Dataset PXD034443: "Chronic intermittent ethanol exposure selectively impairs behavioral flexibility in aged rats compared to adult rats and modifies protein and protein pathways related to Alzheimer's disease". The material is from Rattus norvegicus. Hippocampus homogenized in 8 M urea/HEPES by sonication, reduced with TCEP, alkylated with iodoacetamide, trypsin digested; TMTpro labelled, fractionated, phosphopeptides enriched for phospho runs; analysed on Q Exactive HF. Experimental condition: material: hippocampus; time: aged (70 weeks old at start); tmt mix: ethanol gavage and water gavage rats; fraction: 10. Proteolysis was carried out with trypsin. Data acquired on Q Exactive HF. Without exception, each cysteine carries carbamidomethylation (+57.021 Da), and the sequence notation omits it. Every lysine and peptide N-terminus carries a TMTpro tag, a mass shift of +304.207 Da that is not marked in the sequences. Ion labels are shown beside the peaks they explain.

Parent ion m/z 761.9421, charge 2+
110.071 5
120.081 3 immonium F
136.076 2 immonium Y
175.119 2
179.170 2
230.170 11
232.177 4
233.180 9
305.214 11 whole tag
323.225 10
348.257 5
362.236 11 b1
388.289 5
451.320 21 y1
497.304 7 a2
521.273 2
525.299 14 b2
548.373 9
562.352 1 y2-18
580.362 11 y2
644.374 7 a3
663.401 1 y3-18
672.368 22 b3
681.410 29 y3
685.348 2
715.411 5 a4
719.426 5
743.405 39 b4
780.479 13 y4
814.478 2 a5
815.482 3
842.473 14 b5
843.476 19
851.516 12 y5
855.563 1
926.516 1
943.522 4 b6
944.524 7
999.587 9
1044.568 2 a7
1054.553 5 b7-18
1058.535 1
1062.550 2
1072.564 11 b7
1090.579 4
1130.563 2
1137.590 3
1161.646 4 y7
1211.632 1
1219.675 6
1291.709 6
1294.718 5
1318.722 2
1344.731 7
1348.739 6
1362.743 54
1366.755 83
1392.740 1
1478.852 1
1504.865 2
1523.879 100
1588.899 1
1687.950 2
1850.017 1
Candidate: GYFAVTEK
Match confidence: 99%
Chemical formula: C59[13C]14H113N11[15N]4O19; Mass error: +0.5 ppm; Intensity explained: 39%; Backbone bonds with an ion: 7 of 7; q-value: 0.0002; Protein: Protein flightless-1 homolog (Flii, Q5RKI5); Measured neutral mass: 1521.870 Da; Order not fixed by the main ion series: none